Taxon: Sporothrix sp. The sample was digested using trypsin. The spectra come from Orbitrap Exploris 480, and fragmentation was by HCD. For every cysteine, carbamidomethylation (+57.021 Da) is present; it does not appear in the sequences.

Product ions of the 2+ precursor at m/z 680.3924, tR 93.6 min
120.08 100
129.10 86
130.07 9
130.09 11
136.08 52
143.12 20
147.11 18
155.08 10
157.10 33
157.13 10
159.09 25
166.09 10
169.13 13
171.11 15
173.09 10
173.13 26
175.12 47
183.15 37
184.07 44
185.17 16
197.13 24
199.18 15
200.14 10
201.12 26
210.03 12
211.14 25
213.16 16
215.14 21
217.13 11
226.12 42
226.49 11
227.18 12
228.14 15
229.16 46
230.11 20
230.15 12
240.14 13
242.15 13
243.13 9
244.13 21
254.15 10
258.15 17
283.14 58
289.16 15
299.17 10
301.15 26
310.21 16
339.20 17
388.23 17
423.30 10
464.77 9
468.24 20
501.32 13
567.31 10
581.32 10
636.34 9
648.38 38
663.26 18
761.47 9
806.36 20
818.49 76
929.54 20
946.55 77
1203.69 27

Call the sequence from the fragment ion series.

The neutral mass calculated from the precursor m/z 680.3924 and charge 2+ is 1358.770 Da.

Beginning at water plus a proton (19.018), read the y ions from the C-terminus:
y1 175.12: +156.10 = R
y2 289.16: +114.04 = N
y3 388.23: +99.07 = V
y4 501.32: +113.09 = L/I
y5 648.38: +147.06 = F
y6 761.47: +113.09 = L/I
y7 818.49: +57.02 = G
y8 946.55: +128.06 = Q
y(n) 1203.69: +257.14 = a gap that may be E + K, or R + T (this step gives no order)
Mass difference, last y ion to MH+: 156.09 = a gap that may be R, or G + V (this step gives no order)

b series, reading in from the N-terminus, initial value a proton (1.007):
b(n) 157.10: +156.09 = a gap that may be R, or G + V (this step gives no order)
b(n) 244.13: +87.03 = S
b(n) 301.15: +57.02 = G

Between the cleavages of b 301.15 and y 946.55, by the precursor mass: 113.08 = L/I

Putting the steps together: <gap 156.09>SGLQGLFLVNR. This is not a full sequence. Each L may be isoleucine.

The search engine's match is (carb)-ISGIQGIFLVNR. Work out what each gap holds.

156.09 Da is (carb)-I, whose residues add up to 156.090.
Total: 1358.767 Da calculated, 1358.770 Da from the precursor.

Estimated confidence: good, 90%
Assignments: {"y1": 175.12, "y2": 289.16, "y3": 388.23, "y4": 501.32, "y5": 648.38, "y6": 761.47, "y7": 818.49, "y8": 946.55, "y11": 1203.69, "b1": 157.10, "b2": 244.13, "b3": 301.15, "b2-18": 226.12, "b3-18": 283.14, "a1": 129.10, "int GI-28": 143.12, "int GI": 171.11, "int LV-28": 185.17, "int LV": 213.16, "int SGI-18": 240.14, "int IQ": 242.15, "int SGI": 258.15, "int GIQ": 299.17, "imm F": 120.08}